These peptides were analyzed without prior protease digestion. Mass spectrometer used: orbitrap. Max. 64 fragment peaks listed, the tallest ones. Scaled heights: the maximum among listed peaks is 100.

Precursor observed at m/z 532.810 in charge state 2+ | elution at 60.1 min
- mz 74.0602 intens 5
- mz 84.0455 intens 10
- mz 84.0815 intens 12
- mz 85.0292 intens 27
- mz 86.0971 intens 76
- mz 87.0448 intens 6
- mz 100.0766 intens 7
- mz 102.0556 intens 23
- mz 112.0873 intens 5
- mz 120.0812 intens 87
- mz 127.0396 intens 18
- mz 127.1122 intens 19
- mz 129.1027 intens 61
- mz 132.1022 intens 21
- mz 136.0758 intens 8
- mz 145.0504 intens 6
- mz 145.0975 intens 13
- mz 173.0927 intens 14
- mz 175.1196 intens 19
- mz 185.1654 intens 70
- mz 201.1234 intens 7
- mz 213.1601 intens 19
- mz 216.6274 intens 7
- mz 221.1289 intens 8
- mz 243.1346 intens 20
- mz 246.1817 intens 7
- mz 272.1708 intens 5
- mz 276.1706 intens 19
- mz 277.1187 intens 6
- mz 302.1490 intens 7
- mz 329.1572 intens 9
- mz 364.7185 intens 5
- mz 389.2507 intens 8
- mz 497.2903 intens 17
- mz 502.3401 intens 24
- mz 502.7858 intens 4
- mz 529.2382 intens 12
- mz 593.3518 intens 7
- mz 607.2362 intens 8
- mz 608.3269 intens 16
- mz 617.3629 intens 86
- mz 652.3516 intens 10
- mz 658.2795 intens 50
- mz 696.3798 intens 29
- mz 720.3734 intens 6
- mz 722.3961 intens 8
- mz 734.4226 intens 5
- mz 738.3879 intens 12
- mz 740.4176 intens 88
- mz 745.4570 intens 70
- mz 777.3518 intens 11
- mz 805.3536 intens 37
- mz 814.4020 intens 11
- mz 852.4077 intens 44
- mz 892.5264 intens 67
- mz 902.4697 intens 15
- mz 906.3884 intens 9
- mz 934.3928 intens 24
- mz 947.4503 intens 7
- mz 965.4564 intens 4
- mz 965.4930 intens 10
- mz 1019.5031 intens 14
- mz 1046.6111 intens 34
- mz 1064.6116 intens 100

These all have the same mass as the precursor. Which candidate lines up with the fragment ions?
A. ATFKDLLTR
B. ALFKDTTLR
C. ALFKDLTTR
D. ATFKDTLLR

Answer: A
Tally of matched b and y ions: 9 for A, 3 for B, 3 for C and 7 for D.

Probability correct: 0.99
Peak annotations:
immonium T: 74.0602
immonium K-NH3: 84.0815
immonium L/I: 86.0971
immonium R-NH3: 112.0873
immonium F: 120.0812
a2: 145.0975
b2: 173.0927
y1: 175.1196
y2: 276.1706
b3-H2O: 302.1490
y6-NH3 2+: 364.7185
y3: 389.2507
y8 2+: 497.2903
y4: 502.3401
y5: 617.3629
y6: 745.4570
y7: 892.5264
precursor: 1064.6116